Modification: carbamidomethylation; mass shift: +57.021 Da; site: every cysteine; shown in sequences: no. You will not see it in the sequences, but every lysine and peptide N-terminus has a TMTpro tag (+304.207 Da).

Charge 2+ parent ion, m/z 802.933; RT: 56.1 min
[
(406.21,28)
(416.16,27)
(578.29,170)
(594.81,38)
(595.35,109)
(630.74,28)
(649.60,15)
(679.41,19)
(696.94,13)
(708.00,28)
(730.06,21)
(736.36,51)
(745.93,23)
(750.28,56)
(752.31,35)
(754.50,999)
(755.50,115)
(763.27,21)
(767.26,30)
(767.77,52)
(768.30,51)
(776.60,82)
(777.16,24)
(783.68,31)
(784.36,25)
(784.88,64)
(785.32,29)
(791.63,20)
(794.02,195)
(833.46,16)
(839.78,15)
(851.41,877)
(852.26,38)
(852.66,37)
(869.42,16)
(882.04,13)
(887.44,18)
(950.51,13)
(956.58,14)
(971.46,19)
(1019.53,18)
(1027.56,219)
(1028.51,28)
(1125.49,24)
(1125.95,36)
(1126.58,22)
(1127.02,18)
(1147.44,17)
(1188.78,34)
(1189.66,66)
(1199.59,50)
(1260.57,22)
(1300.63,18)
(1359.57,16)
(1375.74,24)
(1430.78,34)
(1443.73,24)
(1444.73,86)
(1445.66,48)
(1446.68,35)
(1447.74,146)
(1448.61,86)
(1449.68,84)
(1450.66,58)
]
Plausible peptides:
* TGDASDPAQLVAR (confident, 99%)
Chemical formula: C61[13C]7H114N18[15N]2O24; Monoisotopic mass: 1603.8490 Da; Bonds covered: 7 of 12; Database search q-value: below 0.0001; Protein: DNA topoisomerase 1 (topA, A0A291QD26); Position in protein: 223-235; Organism: Streptomyces formicae; Precursor neutral mass: 1603.851 Da; Order not fixed by the main ion series: G2-D3, A4-S5, P7-A8, Q9-L10, V11-A12
Matched peaks: y7 = 754.50 | y10 = 1027.56 | y12 = 1199.59 | b1 = 406.21 | b3 = 578.29 | b5 = 736.36 | b6 = 851.41 | b8 = 1019.53 | b10 = 1260.57 | b12 = 1430.78 | y11-NH3 = 1125.49 | precursor-H2O++ = 794.02 | y7 isotope = 755.50 | b6 isotope = 852.26 | y10 isotope = 1028.51

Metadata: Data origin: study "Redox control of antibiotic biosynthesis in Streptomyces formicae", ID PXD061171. The material is from Streptomyces formicae. The sample: material: whole-cell biomass; medium: SFM agar; time: 5 days growth. The peptides result from digestion with trypsin. Tandem mass spectra were obtained on Orbitrap Eclipse by means of CID fragmentation. Expect fragment mass errors of up to 0.5 m/z.